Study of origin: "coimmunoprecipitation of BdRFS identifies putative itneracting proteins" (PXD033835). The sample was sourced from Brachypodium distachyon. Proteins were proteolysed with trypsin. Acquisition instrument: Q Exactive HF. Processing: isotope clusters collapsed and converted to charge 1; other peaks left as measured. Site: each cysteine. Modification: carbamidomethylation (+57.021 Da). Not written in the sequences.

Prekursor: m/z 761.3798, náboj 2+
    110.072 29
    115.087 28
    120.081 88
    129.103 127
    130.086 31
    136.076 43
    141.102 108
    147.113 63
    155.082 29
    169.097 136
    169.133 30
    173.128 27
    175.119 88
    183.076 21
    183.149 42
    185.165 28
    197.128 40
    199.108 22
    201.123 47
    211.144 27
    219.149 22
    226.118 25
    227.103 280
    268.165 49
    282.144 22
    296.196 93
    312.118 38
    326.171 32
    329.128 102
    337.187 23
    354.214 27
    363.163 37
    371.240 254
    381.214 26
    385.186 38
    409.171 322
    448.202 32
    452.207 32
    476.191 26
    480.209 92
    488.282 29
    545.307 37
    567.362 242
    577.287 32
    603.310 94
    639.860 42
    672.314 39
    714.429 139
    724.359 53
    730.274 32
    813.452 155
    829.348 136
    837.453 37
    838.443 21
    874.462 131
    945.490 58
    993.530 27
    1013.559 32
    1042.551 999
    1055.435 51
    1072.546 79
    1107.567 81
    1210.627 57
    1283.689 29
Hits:
- [-17.0265]-QAEPAPACFPVPVR - 99%
PTMs: cyclisation to pyroglutamate on the N-terminus; Precursor mass error: +0.3 ppm; Explained intensity: 66%; Cleavages seen: 10 of 13; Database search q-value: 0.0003; Measured neutral mass: 1520.745 Da
Interpreted peaks: 120.08 is Imm-F; 141.10 is PA-CO internal; 155.08 is a2; 169.10 is PA internal; 169.13 is PV-CO internal; 175.12 is y1; 183.08 is b2; 197.13 is PV internal; 199.11 is EP-CO internal; 227.10 is EP internal; 296.20 is VPV internal; 312.12 is b3; 329.13 is PAC internal; 337.19 is PAPA internal; 354.21 is y3-NH3; 371.24 is y3; 409.17 is b4; 480.21 is b5; 567.36 is y5; 672.31 is PACFPV internal; 714.43 is y6; 874.46 is y7; 945.49 is y8; 1042.55 is y9; 1210.63 is y11